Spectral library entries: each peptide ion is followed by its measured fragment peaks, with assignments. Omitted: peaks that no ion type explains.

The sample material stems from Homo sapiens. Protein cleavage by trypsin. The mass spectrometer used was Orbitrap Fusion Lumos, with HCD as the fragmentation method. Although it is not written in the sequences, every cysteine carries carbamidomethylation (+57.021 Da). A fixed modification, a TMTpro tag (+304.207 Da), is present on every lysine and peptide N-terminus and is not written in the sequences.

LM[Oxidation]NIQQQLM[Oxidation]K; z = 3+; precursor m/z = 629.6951
> 267.682 9.50 <y(2)-64^2>
> 299.681 7.34 <y(2)^2>
> 305.214 14.06 <intact tag>
> 356.223 8.71 <y(3)^2>
> 385.183 3.87 <internal QQQ>
> 390.303 5.95 <a(1)>
> 418.299 43.90 <b(1)>
> 451.320 78.41 <y(1)>
> 501.335 6.37 <b(2)-64>
> 534.357 54.97 <y(2)-64>
> 565.334 48.38 <b(2)>
> 598.356 55.70 <y(2)>
> 615.379 20.11 <b(3)-64>
> 647.442 38.17 <y(3)-64>
> 651.384 4.93 <a(3)>
> 679.377 100.00 <b(3)>
> 711.440 38.26 <y(3)>
> 728.463 16.92 <b(4)-64>
> 764.467 20.08 <a(4)>
> 775.500 12.40 <y(4)-64>
> 792.461 66.65 <b(4)>
> 822.471 7.58 <y(4)-17>
> 839.498 13.67 <y(4)>
> 856.522 15.49 <b(5)-64>
> 892.524 4.34 <a(5)>
> 903.558 9.13 <y(5)-64>
> 920.519 45.09 <b(5)>
> 950.530 4.64 <y(5)-17>
> 967.556 9.94 <y(5)>
> 984.580 6.62 <b(6)-64>
> 1048.578 11.94 <b(6)>
> 1078.588 3.48 <y(6)-17>
> 1095.610 3.58 <y(6)>
> 1176.636 3.80 <b(7)>
Probability: 99%